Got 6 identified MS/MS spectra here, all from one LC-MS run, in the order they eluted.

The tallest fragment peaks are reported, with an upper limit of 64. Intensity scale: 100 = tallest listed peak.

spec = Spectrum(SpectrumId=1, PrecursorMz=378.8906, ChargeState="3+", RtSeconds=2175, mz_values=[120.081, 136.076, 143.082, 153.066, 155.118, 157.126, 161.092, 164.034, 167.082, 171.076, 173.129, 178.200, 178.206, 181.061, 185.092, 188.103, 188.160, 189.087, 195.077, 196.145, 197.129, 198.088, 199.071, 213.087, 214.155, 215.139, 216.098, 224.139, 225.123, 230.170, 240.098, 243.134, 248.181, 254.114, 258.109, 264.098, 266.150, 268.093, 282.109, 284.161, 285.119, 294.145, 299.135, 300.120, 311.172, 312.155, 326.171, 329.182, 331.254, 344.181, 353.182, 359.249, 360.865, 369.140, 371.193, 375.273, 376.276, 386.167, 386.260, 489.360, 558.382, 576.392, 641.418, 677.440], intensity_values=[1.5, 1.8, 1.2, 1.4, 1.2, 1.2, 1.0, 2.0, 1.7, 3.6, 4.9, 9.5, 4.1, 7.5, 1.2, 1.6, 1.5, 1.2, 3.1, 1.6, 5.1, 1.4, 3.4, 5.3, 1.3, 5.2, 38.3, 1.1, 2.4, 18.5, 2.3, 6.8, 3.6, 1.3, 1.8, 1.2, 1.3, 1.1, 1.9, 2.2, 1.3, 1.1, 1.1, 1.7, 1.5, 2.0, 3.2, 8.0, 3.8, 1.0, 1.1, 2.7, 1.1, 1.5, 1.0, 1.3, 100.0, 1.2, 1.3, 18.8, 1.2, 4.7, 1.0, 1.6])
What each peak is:
  376.276 y1 +K(tmt)
  489.360 y2 +L
  677.440 y4 +ST
  258.109 b2 +(ac)-SQ
  371.193 b3 +L
  359.249 y1-NH3
  240.098 b2-H2O
  353.182 b3-H2O
  161.092 internal-ST-CO
  171.076 internal-ST-H2O
  189.087 internal-ST
  197.129 internal-TL-H2O
  215.139 internal-TL
  311.172 internal-QLS-H2O
  329.182 internal-QLS
  230.170 intact tag
Sequences that fit:
1. (ac)-SQLSSTLK(tmt) (prob. 95%)
Chemical formula: C46[13C]4H88N11[15N]O17
Bond coverage: 5 of 7
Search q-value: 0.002

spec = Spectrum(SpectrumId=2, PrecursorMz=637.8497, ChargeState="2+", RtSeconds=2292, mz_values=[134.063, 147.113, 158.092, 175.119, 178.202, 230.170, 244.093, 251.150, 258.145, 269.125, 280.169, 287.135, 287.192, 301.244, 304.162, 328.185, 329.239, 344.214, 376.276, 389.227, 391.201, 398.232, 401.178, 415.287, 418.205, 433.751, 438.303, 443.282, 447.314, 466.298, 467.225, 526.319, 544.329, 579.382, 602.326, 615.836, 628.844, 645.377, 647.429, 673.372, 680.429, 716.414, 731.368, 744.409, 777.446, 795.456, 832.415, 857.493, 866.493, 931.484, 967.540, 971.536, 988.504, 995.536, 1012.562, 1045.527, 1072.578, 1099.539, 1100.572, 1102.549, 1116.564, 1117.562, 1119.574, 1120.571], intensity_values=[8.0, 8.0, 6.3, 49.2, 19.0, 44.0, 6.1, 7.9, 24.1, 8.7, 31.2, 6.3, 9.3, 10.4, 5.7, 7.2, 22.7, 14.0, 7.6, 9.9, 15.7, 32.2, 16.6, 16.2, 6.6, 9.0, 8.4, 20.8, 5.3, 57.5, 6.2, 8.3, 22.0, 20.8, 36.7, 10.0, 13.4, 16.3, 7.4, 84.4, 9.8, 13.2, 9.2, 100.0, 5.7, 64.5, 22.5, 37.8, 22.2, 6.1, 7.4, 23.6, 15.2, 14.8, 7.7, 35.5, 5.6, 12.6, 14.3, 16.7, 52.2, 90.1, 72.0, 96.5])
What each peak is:
  175.119 y1 +R
  304.162 y2 +E
  418.205 y3 +N
  602.326 y5 +AL
  731.368 y6 +E
  832.415 y7 +T
  931.484 y8 +V
  988.504 y9 +G
  287.192 b1 +(tmt)-G
  344.214 b2 +G
  443.282 b3 +V
  544.329 b4 +T
  673.372 b5 +E
  744.409 b6 +A
  857.493 b7 +L
  971.536 b8 +N
  1100.572 b9 +E
  158.092 y1-NH3
  287.135 y2-NH3
  401.178 y3-NH3
  526.319 b4-H2O
  415.287 a3
  645.377 a5
  716.414 a6
  1072.578 a9
  628.844 precursor-H2O++
  258.145 internal-GVT
  230.170 intact tag
Sequences that fit:
1. (tmt)-GGVTEALNER (prob. 99%)
Chemical formula: C50[13C]4H92N15[15N]O19
Bond coverage: 9 of 9
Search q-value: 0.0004

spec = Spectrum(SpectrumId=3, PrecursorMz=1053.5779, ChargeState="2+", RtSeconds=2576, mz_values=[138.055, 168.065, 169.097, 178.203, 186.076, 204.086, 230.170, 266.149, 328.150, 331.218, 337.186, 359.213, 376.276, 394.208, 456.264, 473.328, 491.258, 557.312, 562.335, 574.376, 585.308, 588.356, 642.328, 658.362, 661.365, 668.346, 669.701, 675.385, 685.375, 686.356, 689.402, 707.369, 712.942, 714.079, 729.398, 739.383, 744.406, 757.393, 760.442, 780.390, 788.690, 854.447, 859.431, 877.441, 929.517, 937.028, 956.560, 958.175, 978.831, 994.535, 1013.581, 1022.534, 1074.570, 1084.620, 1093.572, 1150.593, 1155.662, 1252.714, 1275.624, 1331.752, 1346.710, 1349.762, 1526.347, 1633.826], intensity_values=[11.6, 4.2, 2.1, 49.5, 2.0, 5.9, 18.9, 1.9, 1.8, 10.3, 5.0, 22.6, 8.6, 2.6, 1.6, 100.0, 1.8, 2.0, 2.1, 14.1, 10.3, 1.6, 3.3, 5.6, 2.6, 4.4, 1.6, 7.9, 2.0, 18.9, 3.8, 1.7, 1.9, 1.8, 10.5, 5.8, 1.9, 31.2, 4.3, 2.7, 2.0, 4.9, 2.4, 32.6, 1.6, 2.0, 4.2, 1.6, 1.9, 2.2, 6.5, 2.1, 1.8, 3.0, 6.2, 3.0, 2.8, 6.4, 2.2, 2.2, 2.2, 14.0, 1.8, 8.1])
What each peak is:
  376.276 y1 +K(tmt)
  473.328 y2 +P
  588.356 y3 +D
  689.402 y4 +T
  760.442 y5 +A
  956.560 y7 +PV
  1013.581 y8 +G
  1084.620 y9 +A
  1155.662 y10 +A
  1252.714 y11 +P
  1349.762 y12 +P
  675.385 y12++
  359.213 b1 +(tmt)-E
  456.264 b2 +P
  585.308 b3 +E
  686.356 b4 +T
  757.393 b5 +A
  854.447 b6 +P
  1022.534 b8 +PA
  1093.572 b9 +A
  1150.593 b10 +G
  1346.710 b12 +PV
  1633.826 b15 +ATD
  1331.752 y12-H2O
  668.346 b4-H2O
  739.383 b5-H2O
  331.218 a1
  557.312 a3
  658.362 a4
  729.398 a5
  994.535 a8
  169.097 internal-AP
  266.149 internal-APP
  328.150 internal-PET
  337.186 internal-APPA
  394.208 internal-PPAAG
  491.258 internal-PPAAGP
  230.170 intact tag
Sequences that fit:
1. (tmt)-EPETAPPAAGPVATDPK(tmt) (prob. 99%)
Chemical formula: C88[13C]8H154N20[15N]2O30
Bond coverage: 15 of 16
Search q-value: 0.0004

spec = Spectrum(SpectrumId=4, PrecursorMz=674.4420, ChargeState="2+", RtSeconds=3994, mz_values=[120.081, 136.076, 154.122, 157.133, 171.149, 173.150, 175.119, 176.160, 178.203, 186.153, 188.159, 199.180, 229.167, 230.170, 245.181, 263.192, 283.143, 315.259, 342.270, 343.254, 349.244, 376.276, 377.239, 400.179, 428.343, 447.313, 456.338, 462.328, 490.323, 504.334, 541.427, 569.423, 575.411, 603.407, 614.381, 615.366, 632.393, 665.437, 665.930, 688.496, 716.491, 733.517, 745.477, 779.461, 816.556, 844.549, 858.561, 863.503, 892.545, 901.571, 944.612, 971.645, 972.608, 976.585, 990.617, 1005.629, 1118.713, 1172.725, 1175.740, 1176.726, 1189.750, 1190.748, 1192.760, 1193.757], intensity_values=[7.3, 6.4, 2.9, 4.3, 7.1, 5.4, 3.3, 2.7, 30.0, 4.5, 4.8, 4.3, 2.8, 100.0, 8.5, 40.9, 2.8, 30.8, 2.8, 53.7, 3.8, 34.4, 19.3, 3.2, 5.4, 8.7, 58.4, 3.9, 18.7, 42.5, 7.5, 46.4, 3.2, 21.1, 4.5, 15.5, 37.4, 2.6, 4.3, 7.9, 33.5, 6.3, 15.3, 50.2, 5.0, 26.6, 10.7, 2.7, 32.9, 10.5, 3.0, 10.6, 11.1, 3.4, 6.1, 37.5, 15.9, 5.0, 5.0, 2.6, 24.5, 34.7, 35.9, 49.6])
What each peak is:
  376.276 y1 +K(tmt)
  504.334 y2 +Q
  632.393 y3 +Q
  745.477 y4 +L
  858.561 y5 +L
  971.645 y6 +L
  377.239 b1 +(tmt)-F
  490.323 b2 +L
  603.407 b3 +L
  716.491 b4 +L
  844.549 b5 +Q
  972.608 b6 +Q
  614.381 y3-H2O
  615.366 y3-NH3
  349.244 a1
  462.328 a2
  575.411 a3
  688.496 a4
  816.556 a5
  944.612 a6
  665.437 precursor-H2O++
  665.930 precursor-NH3++
  120.081 F immonium
  230.170 intact tag
Sequences that fit:
1. (tmt)-FLLLQQK(tmt) (prob. 99%)
Chemical formula: C59[13C]8H112N12[15N]2O14
Bond coverage: 6 of 6
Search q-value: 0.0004

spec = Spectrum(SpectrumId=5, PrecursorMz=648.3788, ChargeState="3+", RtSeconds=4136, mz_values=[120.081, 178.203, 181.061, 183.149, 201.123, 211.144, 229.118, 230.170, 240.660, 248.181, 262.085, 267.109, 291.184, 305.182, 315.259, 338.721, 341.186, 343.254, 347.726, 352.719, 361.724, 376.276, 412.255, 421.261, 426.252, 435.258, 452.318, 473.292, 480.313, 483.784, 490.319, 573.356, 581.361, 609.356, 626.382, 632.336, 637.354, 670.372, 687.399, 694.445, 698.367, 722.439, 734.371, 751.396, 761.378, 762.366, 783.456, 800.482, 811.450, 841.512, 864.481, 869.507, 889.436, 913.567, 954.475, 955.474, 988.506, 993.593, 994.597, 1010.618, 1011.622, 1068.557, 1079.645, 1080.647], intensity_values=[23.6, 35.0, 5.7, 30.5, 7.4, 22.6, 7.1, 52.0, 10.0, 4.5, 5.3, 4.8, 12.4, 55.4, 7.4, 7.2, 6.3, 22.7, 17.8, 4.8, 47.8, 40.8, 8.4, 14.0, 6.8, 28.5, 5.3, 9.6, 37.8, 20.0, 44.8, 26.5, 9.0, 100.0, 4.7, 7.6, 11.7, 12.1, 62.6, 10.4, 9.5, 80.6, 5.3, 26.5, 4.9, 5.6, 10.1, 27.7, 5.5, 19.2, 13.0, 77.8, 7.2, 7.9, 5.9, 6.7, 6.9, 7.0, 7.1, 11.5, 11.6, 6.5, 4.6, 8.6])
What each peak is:
  376.276 y1 +K(tmt)
  490.319 y2 +N
  637.354 y3 +M(ox)
  751.396 y4 +N
  864.481 y5 +L
  343.254 b1 +(tmt)-I
  480.313 b2 +H
  240.660 b2++
  609.356 b3 +E
  305.182 b3++
  722.439 b4 +L
  361.724 b4++
  869.507 b5 +F
  435.258 b5++
  483.784 b6++ +P
  1079.645 b7 +L
  473.292 y2-NH3
  573.356 y3-CH4SO
  687.399 y4-CH4SO
  734.371 y4-NH3
  800.482 y5-CH4SO
  913.567 y6-CH4SO
  1010.618 y7-CH4SO
  352.719 b4-H2O++
  426.252 b5-H2O++
  315.259 a1
  452.318 a2
  581.361 a3
  694.445 a4
  841.512 a5
  183.149 internal-PL-CO
  211.144 internal-PL
  262.085 internal-NM(ox)
  267.109 internal-HE
  120.081 F immonium
  230.170 intact tag
  1011.622 y7-CH4SO M+1
Sequences that fit:
1. (tmt)-IHELFPLLNM(ox)NK(tmt) (prob. 99%)
Chemical formula: C84[13C]8H149N19[15N]2O22S
Bond coverage: 11 of 11
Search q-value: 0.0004

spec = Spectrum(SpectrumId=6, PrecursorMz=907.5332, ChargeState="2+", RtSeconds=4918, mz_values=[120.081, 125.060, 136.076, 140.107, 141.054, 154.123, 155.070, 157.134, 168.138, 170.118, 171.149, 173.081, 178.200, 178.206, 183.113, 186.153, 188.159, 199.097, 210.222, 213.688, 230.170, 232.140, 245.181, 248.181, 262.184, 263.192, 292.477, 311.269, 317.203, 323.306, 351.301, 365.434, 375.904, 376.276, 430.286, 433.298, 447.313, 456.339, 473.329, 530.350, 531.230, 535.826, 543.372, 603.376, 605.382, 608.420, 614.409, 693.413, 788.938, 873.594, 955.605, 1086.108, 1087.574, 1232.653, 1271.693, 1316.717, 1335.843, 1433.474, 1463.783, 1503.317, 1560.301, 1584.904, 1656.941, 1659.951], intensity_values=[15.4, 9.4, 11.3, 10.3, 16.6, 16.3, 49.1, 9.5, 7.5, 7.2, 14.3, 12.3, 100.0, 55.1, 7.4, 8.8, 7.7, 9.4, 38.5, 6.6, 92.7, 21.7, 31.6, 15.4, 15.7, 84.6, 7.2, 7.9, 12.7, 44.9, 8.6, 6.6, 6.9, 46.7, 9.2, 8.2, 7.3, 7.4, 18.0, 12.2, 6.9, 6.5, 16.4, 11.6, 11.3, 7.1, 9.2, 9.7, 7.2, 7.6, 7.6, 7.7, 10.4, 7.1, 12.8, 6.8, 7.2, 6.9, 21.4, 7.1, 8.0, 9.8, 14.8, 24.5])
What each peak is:
  1087.574 y9
  1271.693 y11 +AI
  317.203 b1 +(tmt)-S
  430.286 b2 +L
  543.372 b3 +L
  614.409 b4 +A
  955.605 b7 +IVE
  230.170 intact tag
Sequences that fit:
1. (tmt)-SLLAIVENLLTENR (prob. 90%)
Chemical formula: C77[13C]4H141N20[15N]O25
Bond coverage: 6 of 13
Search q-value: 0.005

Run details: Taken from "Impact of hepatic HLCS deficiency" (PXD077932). The sample material stems from Mus musculus. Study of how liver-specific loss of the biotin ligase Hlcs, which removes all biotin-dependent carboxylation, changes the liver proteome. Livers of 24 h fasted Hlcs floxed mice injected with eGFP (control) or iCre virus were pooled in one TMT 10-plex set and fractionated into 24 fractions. Sample details: run type: fraction series; material: liver; genotype: Hlcs floxed; time: 24 h fasted; tmt mix: eGFP-injected control and iCre-injected Hlcs liver knockout; fraction: 23. For digestion, trypsin was used. Acquired on Orbitrap Fusion Lumos with HCD.